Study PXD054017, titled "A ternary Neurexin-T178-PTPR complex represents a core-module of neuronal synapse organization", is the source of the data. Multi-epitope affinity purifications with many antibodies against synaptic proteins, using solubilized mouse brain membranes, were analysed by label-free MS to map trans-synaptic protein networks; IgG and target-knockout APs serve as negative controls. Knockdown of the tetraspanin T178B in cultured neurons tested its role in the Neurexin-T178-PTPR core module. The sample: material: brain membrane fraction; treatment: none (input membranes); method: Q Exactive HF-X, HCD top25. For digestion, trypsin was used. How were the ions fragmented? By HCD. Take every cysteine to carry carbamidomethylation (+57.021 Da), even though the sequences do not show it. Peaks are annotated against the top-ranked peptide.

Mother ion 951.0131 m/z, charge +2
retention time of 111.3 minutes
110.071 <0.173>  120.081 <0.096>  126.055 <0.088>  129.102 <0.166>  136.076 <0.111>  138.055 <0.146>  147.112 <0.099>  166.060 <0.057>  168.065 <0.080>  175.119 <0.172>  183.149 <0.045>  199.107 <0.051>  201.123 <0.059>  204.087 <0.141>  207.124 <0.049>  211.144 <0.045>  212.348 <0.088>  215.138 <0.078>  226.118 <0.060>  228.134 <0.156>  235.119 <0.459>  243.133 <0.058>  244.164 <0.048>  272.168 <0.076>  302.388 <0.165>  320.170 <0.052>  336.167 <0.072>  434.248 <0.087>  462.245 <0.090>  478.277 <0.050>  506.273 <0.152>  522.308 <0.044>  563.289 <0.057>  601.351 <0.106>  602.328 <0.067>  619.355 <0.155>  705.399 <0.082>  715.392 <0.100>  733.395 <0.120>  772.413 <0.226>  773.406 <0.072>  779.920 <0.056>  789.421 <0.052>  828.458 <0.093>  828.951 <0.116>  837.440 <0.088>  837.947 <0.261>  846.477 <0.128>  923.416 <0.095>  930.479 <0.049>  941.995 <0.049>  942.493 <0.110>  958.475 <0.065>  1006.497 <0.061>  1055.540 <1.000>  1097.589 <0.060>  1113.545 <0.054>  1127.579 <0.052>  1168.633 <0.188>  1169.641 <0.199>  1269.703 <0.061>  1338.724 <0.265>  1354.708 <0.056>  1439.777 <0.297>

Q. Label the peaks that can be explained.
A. 110.07 = H immonium, 120.08 = F immonium, 175.12 = y1, 183.15 = LP-CO internal, 207.12 = PH-CO internal, 211.14 = LP internal, 226.12 = QP internal, 228.13 = b2, 235.12 = PH internal, 272.17 = y2, 336.17 = PHT internal, 434.25 = a4, 462.25 = b4, 506.27 = PHTGL internal, 563.29 = b5, 619.36 = PHTGLL internal, 705.40 = a7, 715.39 = b7-H2O, 733.40 = b7, 772.41 = y7, 773.41 = y7 M+1, 779.92 = y14-H2O++, 828.46 = b8-H2O, 828.95 = y15-NH3++, 837.44 = y15++, 846.48 = b8, 942.00 = precursor-H2O++, 942.49 = precursor-NH3++, 958.48 = y8, 1055.54 = y9, 1168.63 = y10, 1169.64 = y10 M+1, 1338.72 = y12, 1354.71 = b13, 1439.78 = y13

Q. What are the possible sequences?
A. {"LNPHTGLLPWPAGFQPR": "99%"}

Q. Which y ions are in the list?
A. y1, y2, y7, y8, y9, y10, y12, y13 and y15.